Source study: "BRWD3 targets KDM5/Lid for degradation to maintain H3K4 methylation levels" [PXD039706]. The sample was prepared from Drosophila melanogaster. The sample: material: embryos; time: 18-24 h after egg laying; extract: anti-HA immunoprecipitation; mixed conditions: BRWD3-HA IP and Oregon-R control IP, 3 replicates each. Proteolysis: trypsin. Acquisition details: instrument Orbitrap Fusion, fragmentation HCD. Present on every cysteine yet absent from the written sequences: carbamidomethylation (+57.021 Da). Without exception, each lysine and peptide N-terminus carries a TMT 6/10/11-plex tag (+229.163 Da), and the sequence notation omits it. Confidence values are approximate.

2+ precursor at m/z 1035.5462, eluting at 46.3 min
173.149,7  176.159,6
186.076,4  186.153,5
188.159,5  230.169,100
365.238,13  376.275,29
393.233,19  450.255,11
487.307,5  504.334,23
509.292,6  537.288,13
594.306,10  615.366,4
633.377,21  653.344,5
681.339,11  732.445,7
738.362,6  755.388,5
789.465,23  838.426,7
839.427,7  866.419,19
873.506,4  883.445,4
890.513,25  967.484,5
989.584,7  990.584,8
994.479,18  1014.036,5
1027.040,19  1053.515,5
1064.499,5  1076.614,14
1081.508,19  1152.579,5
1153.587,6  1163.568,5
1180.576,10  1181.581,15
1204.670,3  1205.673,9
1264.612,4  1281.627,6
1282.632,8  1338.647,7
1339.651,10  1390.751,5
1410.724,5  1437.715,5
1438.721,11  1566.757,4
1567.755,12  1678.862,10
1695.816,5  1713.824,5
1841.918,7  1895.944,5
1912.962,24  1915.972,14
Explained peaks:
  376.275 y1 +K
  504.334 y2 +Q
  633.377 y3 +E
  732.445 y4 +V
  789.465 y5 +G
  890.513 y6 +T
  989.584 y7 +V
  1076.614 y8 +S
  1204.670 y9 +Q
  839.427 y15++
  393.233 b1 +Y
  450.255 b2 +G
  537.288 b3 +S
  594.306 b4 +G
  681.339 b5 +S
  738.362 b6 +G
  866.419 b7 +Q
  994.479 b8 +Q
  1081.508 b9 +S
  1180.576 b10 +V
  1281.627 b11 +T
  1338.647 b12 +G
  1437.715 b13 +V
  1566.757 b14 +E
  487.307 y2-NH3
  615.366 y3-H2O
  365.238 a1
  509.292 a3
  653.344 a5
  838.426 a7
  1053.515 a9
  1152.579 a10
  1027.040 prec-NH3++
  230.169 tag ion
  990.584 y7 iso1
  1153.587 a10 iso1
  1181.581 b10 iso1
  1282.632 b11 iso1
  1339.651 b12 iso1
First choice: YGSGSGQQSVTGVEQK
Probability correct: 0.99
Theoretical neutral mass: 2069.0795 Da | Share of listed intensity explained: 75% | Bond coverage: 15 of 15 | Source protein: GH21273p (BEST:LD29996, Q9VNA3) | Residues: 51-66 | Organism: Drosophila melanogaster | Measured neutral mass: 2069.078 Da